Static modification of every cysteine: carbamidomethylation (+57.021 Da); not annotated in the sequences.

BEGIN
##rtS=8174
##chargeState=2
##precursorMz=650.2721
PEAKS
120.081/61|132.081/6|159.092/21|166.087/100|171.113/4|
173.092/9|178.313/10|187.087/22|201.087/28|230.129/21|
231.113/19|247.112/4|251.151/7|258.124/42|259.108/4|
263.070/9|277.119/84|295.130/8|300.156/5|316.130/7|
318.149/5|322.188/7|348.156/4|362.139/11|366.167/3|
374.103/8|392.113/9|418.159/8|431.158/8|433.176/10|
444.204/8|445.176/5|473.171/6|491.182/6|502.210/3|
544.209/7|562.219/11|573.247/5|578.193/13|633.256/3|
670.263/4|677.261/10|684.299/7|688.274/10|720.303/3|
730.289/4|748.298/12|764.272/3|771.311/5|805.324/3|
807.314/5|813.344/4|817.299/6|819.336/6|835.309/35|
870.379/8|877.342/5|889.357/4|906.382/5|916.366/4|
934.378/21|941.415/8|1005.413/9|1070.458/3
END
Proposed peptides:
* AWWEDM[+15.9949]VAEF | very strong
Modified residues: oxidation on M6; Formula: C61H78N12O18S; Error: +1.4 ppm; Explained intensity: 78%; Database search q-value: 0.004; Stretches of unproven order: A1-W2
Peak annotations: 166.09 y1 +F | 295.13 y2 +E | 366.17 y3 +A | 258.12 b2 +AW | 444.20 b3 +W | 573.25 b4 +E | 688.27 b5 +D | 835.31 b6 +M[+15.9949] | 934.38 b7 +V | 1005.41 b8 +A | 277.12 y2-H2O | 348.16 y3-H2O | 670.26 b5-H2O | 771.31 b6-CH4SO | 817.30 b6-H2O | 870.38 b7-CH4SO | 916.37 b7-H2O | 941.42 b8-CH4SO | 1070.46 b9-CH4SO | 230.13 a2 | 807.31 a6 | 906.38 a7 | 171.11 int(VA) | 173.09 int(AE-CO) | 201.09 int(AE) | 247.11 int(M[+15.9949]V) | 263.07 int(DM[+15.9949]) | 300.16 int(VAE) | 316.13 int(WE) | 318.15 int(M[+15.9949]VA) | 362.14 int(DM[+15.9949]V) | 374.10 int(EDM[+15.9949]-H2O) | 392.11 int(EDM[+15.9949]) | 431.16 int(WED) | 433.18 int(DM[+15.9949]VA) | 491.18 int(EDM[+15.9949]V) | 502.21 int(WWE) | 578.19 int(WEDM[+15.9949]) | 120.08 imm. F | 159.09 imm. W

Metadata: The sample material stems from Homo sapiens. Conditions of this sample: method: Orbitrap Fusion Lumos, chymotrypsin digest, EThcD. For digestion, chymotrypsin was used. The experiment used HCD for fragmentation.